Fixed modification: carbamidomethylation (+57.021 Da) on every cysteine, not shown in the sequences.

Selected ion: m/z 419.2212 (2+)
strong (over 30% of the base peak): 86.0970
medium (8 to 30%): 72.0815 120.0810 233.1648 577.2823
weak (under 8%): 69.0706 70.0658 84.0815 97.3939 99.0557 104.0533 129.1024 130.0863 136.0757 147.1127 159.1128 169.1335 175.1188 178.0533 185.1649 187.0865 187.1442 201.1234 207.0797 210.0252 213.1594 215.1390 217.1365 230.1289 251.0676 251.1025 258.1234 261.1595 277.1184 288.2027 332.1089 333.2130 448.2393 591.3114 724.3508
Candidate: LFDEVSK, long shot, 30%; else IFEDSVK, long shot, 25%
More than one peptide fits the precursor and some of the fragments.
Peak annotations, assuming the first:
147.1127 y1
333.2130 y3
577.2823 y5
724.3508 y6
261.1595 b2
129.1024 y1-H2O
130.0863 y1-NH3
233.1648 a2
72.0815 imm. V
84.0815 imm. K-NH3
86.0970 imm. L/I
120.0810 imm. F

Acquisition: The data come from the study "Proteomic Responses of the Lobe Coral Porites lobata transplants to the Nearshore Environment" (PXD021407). The material is from Porites lobata. Reciprocal transplant experiment with lobe coral colonies from a polluted nearshore site and a less polluted offshore site, testing whether the populations are locally adapted. Fragments of three colonies per population were back- or cross-transplanted for 30 days (4 origin-by-site treatments) and the coral host proteome was compared. Experimental condition: material: coral fragment; extract: host S9 post-mitochondrial protein fraction, tryptic digest. Protease: trypsin. For these measurements the instrument was Q Exactive and fragmentation was done by HCD.